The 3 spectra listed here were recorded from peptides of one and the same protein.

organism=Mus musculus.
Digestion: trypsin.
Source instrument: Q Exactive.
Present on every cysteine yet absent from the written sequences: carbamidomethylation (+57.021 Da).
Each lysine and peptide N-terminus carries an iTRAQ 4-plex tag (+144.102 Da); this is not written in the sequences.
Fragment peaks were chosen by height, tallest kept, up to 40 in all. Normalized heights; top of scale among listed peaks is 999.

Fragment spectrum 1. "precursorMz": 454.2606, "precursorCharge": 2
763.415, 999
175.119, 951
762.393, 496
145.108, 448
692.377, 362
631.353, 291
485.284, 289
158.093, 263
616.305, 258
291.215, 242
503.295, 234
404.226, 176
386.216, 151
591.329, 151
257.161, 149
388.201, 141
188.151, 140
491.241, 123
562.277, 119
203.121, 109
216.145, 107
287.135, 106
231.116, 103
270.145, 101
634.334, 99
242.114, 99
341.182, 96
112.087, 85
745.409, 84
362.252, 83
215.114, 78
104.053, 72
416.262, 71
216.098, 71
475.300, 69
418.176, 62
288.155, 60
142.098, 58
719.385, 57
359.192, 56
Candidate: ATSVMVR
Probability correct: 99%
Fragment assignments: y1 at 175.12; y5 at 591.33; y6 at 692.38; b1 at 216.15; b3 at 404.23; b4 at 503.30; b5 at 634.33; y1-NH3 at 158.09; y2-NH3 at 257.16; y3-NH3 at 388.20; b3-H2O at 386.22; b4-H2O at 485.28; a1 at 188.15; a4 at 475.30; int. VM-CO at 203.12; int. VM at 231.12; int. TSV-H2O at 270.15; int. TSV at 288.16; imm. M at 104.05; imm. R-NH3 at 112.09; whole tag at 145.11

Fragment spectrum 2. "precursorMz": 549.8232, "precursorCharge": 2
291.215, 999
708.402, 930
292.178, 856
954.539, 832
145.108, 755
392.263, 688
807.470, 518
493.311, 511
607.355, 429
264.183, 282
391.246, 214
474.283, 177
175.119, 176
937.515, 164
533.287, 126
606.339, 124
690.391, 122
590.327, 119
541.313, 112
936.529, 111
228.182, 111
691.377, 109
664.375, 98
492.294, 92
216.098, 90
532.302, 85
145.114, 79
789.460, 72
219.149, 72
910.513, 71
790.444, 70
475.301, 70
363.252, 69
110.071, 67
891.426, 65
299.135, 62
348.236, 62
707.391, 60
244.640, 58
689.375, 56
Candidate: FVTNTTK
Probability correct: 99%
Fragment assignments: y1 at 291.22; y2 at 392.26; y3 at 493.31; y4 at 607.36; y5 at 708.40; y6 at 807.47; b1 at 292.18; b2 at 391.25; b3 at 492.29; b4 at 606.34; b5 at 707.39; y3-H2O at 475.30; y4-NH3 at 590.33; y5-H2O at 690.39; y5-NH3 at 691.38; y6-H2O at 789.46; y6-NH3 at 790.44; b3-H2O at 474.28; b5-H2O at 689.38; a1 at 264.18; a2 at 363.25; precursor-NH3++ at 541.31; int. TN at 216.10; whole tag at 145.11

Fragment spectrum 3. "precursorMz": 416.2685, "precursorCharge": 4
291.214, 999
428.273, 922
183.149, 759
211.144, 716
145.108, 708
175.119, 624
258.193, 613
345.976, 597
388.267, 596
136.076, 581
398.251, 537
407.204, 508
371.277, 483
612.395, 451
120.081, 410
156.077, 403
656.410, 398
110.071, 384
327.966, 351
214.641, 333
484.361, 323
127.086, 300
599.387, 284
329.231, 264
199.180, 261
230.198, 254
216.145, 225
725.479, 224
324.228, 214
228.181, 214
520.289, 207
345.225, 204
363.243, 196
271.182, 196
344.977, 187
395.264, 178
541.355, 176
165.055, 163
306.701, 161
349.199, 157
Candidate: LLLDGAPLIAIHK
Probability correct: 99%
Fragment assignments: y1 at 291.21; y2 at 428.27; y2++ at 214.64; y3 at 541.36; y3++ at 271.18; y4 at 612.40; y4++ at 306.70; y5 at 725.48; y5++ at 363.24; b1 at 258.19; b2 at 371.28; b3 at 484.36; b4 at 599.39; b5 at 656.41; a1 at 230.20; int. PL-CO at 183.15; int. PL at 211.14; int. PLI at 324.23; int. APLI at 395.26; imm. H at 110.07; whole tag at 145.11

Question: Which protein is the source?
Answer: Haloacid dehalogenase-like hydrolase domain-containing protein 2 (Hdhd2, Q3UGR5).

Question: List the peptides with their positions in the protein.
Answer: ATSVMVR (37-43), FVTNTTK (44-50), LLLDGAPLIAIHK (133-145).

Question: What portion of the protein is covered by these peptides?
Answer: 10% coverage, from 27 of 259 residues.